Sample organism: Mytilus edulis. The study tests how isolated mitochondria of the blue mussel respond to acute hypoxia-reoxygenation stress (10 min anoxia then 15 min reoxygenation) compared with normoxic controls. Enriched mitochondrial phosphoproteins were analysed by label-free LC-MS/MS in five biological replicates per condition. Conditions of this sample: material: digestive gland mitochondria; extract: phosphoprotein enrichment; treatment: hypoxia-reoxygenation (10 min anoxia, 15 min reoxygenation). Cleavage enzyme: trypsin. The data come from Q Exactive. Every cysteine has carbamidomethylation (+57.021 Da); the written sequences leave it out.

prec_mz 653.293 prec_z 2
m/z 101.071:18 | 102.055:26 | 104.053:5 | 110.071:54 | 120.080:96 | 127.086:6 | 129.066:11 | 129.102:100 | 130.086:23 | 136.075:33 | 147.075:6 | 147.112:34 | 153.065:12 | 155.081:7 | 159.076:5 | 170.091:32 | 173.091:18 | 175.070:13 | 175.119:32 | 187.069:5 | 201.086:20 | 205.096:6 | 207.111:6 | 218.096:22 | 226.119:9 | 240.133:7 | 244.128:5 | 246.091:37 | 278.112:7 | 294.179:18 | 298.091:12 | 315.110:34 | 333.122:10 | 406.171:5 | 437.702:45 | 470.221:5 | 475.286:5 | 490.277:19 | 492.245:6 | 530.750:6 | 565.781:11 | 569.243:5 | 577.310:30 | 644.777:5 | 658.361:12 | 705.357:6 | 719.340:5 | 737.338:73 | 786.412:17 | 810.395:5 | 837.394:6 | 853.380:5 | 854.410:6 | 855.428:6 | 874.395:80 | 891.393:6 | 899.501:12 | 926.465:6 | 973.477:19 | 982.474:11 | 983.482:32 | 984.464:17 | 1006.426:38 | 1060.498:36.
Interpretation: NMSVHCSPAFR 99%
PTMs: only the fixed ones; Formula: C54H84N18O16S2; Share of listed intensity explained: 46%; Bonds covered: 7 of 10; Measured neutral mass: 1304.571 Da; Order not fixed by the main ion series: N1-M2, P8-F10
What each peak is: 104.053 -> imm(M), 110.071 -> imm(H), 120.080 -> imm(F), 175.119 -> y1, 218.096 -> a2, 246.091 -> b2, 315.110 -> b3-H2O, 333.122 -> b3, 437.702 -> y7++, 490.277 -> y4, 530.750 -> y9++, 569.243 -> b5, 577.310 -> y5, 644.777 -> precursor-NH3++, 737.338 -> y6, 874.395 -> y7, 1060.498 -> y9